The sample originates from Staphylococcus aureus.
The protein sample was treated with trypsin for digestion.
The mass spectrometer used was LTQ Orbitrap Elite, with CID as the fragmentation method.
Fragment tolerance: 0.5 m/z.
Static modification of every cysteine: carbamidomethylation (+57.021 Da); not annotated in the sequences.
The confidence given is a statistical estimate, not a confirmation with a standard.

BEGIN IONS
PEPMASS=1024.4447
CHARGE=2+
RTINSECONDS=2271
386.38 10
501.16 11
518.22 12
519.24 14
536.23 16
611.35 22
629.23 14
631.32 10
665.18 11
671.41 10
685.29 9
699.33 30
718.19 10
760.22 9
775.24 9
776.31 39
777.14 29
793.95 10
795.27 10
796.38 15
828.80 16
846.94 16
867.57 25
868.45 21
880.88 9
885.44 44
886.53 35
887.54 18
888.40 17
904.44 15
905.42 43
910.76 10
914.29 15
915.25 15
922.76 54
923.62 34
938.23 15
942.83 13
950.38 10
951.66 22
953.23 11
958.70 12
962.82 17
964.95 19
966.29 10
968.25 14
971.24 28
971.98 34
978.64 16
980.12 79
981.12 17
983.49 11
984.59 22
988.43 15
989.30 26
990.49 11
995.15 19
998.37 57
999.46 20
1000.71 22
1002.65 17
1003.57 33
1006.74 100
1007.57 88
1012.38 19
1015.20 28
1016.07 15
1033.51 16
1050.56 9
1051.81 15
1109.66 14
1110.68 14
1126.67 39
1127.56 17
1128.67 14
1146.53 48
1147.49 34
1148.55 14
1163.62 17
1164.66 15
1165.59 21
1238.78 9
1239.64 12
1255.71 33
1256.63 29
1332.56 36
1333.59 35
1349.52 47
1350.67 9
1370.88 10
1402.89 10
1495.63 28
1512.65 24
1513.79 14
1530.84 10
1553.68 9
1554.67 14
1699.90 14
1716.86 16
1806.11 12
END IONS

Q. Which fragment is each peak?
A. y5 (536.23), y6 +Y (699.33), y8 +GE (885.44), y9 +L (998.37), y10 +K (1126.67), y11 +E (1255.71), y12 +F (1402.89), y13 +Q (1530.84), b4 (518.22), b8 (1050.56), b9 +L (1163.62), b11 +GE (1349.52), b12 +Y (1512.65), b14 +GF (1716.86), b16^2 +QN (980.12), y5-17 (519.24), b4-17 (501.16), b5-17 (629.23), b6-18 (775.24), b6-17 (776.31), b7-18 (904.44), b7-17 (905.42), b8-17 (1033.51), b9-17 (1146.53), b12-17 (1495.63), y9+i (999.46), y10+i (1127.56), b9-17+i (1147.49), b9+i (1164.66), y11+i (1256.63), b11+i (1350.67), b12+i (1513.79)

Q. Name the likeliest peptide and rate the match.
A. QNCDQFEKLGEYGFQNA
Certainty: secure, 99%

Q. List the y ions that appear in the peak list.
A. y5, y6, y8, y9, y10, y11, y12 and y13.